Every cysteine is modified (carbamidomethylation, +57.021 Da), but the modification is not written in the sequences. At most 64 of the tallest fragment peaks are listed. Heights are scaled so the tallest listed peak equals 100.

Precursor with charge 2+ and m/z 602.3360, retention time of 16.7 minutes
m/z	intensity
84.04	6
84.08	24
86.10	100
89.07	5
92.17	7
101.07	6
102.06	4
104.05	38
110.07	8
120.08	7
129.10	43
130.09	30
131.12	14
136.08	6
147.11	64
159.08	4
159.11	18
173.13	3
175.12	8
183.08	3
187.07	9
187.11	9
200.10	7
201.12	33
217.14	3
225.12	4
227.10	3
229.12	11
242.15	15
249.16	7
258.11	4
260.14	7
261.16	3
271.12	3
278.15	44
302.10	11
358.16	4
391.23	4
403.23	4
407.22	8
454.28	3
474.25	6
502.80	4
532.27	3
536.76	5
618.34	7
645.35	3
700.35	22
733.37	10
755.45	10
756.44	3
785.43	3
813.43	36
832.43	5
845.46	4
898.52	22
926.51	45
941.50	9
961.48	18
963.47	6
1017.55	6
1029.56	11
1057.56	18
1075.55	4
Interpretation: SVMRPELIMK
Reliability: confident
Also possible: none
Modifications: none
Formula: C52H94N14O14S2
Mass error: +4.9 ppm
Matched intensity: 67%
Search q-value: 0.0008
Observed mass: 1202.657 Da
Termini: one end was not made by the enzyme
What each peak is: 147.11 -> y1; 278.15 -> y2; 391.23 -> y3; 1017.55 -> y8; 187.11 -> b2; 474.25 -> b4; 700.35 -> b6; 813.43 -> b7; 407.22 -> b7++; 926.51 -> b8; 1057.56 -> b9; 129.10 -> y1-H2O; 130.09 -> y1-NH3; 260.14 -> y2-H2O; 159.11 -> a2; 785.43 -> a7; 898.52 -> a8; 1029.56 -> a9; 227.10 -> internal-PE; 84.04 -> E-H2O immonium; 84.08 -> K-NH3 immonium; 86.10 -> L/I immonium; 102.06 -> E immonium; 104.05 -> M immonium

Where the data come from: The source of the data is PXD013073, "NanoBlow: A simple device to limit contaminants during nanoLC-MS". The sample originates from Mus musculus. Proteins were subjected to digestion with trypsin. Fragmentation: HCD; instrument: Q Exactive.